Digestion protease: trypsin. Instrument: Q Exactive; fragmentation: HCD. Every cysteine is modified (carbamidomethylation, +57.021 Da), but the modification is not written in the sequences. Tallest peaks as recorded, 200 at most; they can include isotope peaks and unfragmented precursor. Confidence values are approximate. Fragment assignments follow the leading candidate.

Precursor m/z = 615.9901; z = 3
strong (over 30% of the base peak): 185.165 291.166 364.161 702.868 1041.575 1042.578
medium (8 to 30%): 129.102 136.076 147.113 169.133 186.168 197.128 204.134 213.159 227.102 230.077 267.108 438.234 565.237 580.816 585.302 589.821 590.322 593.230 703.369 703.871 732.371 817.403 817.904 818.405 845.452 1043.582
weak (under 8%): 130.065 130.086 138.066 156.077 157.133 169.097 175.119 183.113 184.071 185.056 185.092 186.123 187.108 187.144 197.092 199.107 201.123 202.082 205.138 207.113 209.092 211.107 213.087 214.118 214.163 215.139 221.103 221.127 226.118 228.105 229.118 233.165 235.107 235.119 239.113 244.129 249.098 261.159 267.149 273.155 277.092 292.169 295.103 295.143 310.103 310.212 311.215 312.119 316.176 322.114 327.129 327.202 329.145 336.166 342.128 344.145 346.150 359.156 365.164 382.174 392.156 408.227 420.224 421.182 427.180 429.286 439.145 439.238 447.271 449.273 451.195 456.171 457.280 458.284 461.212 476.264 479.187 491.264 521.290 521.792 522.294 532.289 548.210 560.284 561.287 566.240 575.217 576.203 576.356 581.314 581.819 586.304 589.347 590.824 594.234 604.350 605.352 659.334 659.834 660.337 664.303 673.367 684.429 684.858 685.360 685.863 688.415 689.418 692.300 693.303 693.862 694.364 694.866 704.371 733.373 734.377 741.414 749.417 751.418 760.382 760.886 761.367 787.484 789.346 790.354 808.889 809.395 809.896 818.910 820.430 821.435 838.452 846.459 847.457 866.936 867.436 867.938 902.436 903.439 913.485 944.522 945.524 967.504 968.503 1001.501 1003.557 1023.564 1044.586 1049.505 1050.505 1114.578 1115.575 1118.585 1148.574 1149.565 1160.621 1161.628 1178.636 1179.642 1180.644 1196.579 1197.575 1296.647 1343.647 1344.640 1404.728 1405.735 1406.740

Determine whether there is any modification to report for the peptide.
No reportable modification.

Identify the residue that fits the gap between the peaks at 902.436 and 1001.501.
The spacing of 99.065 matches valine (V), whose residue mass is 99.068.

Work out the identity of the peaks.
147.113 (y1+ +K), 204.134 (y2+ +G), 291.166 (y3+ +S), 438.234 (y4+ +F), 585.302 (y5+ +F), 732.371 (y6+ +F), 845.452 (y7+ +L), 944.522 (y8+ +V), 1041.575 (y9+ +P), 521.290 (y9++), 1178.636 (y10+ +H), 589.821 (y10++), 1404.728 (y12+ +PE), 702.868 (y12++), 760.382 (y13++ +D), 817.403 (y14++ +N), 866.936 (y15++ +V), 213.159 (b2+ +IV), 327.202 (b3+ +N), 902.436 (b8+), 1001.501 (b9+ +V), 1114.578 (b10+ +L), 129.102 (y1-H2O+), 130.086 (y1-NH3+), 186.123 (y2-H2O+), 187.108 (y2-NH3+), 273.155 (y3-H2O+), 420.224 (y4-H2O+), 211.107 (y4-NH3++), 1023.564 (y9-H2O+), 1160.621 (y10-H2O+), 580.816 (y10-H2O++), 693.862 (y12-H2O++), 808.889 (y14-NH3++), 185.165 (a2+), 169.133 (int PV-CO), 185.092 (int DP-CO), 197.128 (int PV), 199.107 (int PE-CO), 202.082 (int ND-CO), 207.113 (int FS-CO), 209.092 (int PE-H2O), 213.087 (int DP), 214.118 (int VN), 227.102 (int PE), 230.077 (int ND), 233.165 (int LF-CO), 235.107 (int FS), 235.119 (int HP), 239.113 (int EH-CO), 249.098 (int EH-H2O), 261.159 (int LF), 267.108 (int EH), 267.149 (int FF-CO), 295.143 (int FF), 310.212 (int PVL), 327.129 (int NDP), 329.145 (int VND), 342.128 (int DPE), 346.150 (int PEH-H2O), 364.161 (int PEH), 382.174 (int FFS), 408.227 (int LFF), 447.271 (int HPVL), 456.171 (int NDPE), 457.280 (int PVLF), 461.212 (int PEHP), 479.187 (int DPEH), 560.284 (int PEHPV), 604.350 (int PVLFF), 673.367 (int PEHPVL), 751.418 (int PVLFFF), 186.168 (a2+ M+1), 205.138 (y2+ M+1), 214.163 (b2+ M+1), 228.105 (int PE M+1), 292.169 (y3+ M+1), 311.215 (int PVL M+1), 365.164 (int PEH M+1), 439.238 (y4+ M+1), 458.284 (int PVLF M+1), 521.792 (y9++ M+1), 522.294 (y9++ M+2), 561.287 (int PEHPV M+1), 581.314 (y10-H2O++ M+1), 581.819 (y10-H2O++ M+2), 586.304 (y5+ M+1), 590.322 (y10++ M+1), 590.824 (y10++ M+2), 605.352 (int PVLFF M+1), 694.364 (y12-H2O++ M+1), 694.866 (y12-H2O++ M+2), 703.369 (y12++ M+1), 703.871 (y12++ M+2), 704.371 (y12++ M+3), 733.373 (y6+ M+1), 734.377 (y6+ M+2), 760.886 (y13++ M+1), 809.395 (y14-NH3++ M+1), 809.896 (y14-NH3++ M+2), 817.904 (y14++ M+1), 818.405 (y14++ M+2), 818.910 (y14++ M+3), 846.459 (y7+ M+1), 847.457 (y7+ M+2), 867.436 (y15++ M+1), 867.938 (y15++ M+2), 903.439 (b8+ M+1), 945.524 (y8+ M+1), 1042.578 (y9+ M+1), 1043.582 (y9+ M+2), 1044.586 (y9+ M+3), 1115.575 (b10+ M+1), 1161.628 (y10-H2O+ M+1), 1179.642 (y10+ M+1), 1180.644 (y10+ M+2), 1405.735 (y12+ M+1), 1406.740 (y12+ M+2)

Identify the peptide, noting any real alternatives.
#1 IVNDPEHPVLFFFSGK (high, 99%)

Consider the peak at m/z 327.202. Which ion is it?
m/z 327.202 corresponds to b3+, i.e. the first 3 residues (IVN), charge 1+.